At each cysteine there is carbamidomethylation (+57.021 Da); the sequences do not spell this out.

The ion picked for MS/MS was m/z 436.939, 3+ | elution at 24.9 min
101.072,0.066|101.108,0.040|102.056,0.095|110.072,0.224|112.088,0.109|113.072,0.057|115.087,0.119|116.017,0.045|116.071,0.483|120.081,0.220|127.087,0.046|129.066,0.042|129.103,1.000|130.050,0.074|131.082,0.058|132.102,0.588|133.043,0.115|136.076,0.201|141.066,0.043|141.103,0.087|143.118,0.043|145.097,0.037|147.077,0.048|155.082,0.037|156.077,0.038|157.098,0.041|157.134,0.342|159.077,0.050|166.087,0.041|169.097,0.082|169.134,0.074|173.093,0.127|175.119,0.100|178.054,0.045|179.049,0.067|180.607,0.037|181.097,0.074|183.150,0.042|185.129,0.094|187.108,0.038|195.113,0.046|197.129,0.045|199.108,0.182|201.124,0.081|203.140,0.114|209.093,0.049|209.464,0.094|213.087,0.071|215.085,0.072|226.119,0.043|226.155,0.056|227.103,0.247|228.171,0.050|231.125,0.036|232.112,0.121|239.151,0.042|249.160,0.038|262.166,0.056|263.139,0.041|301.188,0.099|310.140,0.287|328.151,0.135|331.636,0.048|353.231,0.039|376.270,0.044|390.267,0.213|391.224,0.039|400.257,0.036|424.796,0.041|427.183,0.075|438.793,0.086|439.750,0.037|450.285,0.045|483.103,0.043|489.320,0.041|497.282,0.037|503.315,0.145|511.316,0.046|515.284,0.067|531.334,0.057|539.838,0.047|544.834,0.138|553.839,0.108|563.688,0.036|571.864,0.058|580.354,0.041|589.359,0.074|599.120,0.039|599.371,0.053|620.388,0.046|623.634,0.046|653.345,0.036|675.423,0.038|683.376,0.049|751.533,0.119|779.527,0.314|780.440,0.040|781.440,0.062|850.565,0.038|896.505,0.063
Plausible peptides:
1. KKRVPAVPETAL (secure)
Molecular formula: C59H105N17O16
Matched intensity: 39%
Order not fixed by the main ion series: V4-V7
Ion assignments: {"y1": 132.102, "y2": 203.140, "y9": 896.505, "b2 2+": 129.103, "b7": 779.527, "b7 2+": 390.267, "b8 2+": 438.793, "b9 2+": 503.315, "b10 2+": 553.839, "b11 2+": 589.359, "y2-H2O": 185.129, "b10-H2O 2+": 544.834, "b11-H2O 2+": 580.354, "a1": 101.108, "a7": 751.533, "internal PET-H2O": 310.140, "internal PET": 328.151, "internal RVP": 353.231, "immonium E": 102.056, "immonium R-NH3": 112.088}
Probable second peptide in the scan: KKPDVDIDVKGP (3+, m/z 437.58): y1 116.071, y2 173.093, y3 301.188, y4 400.257, y5 515.284, b6 683.376

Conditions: Origin (species): Macrostomum lignano. Sample details: strain: DV1; material: tail tissue; extract: deglycosylated. Proteins were cut into peptides with Lys-N. Note that the data were acquired on Q Exactive with HCD fragmentation.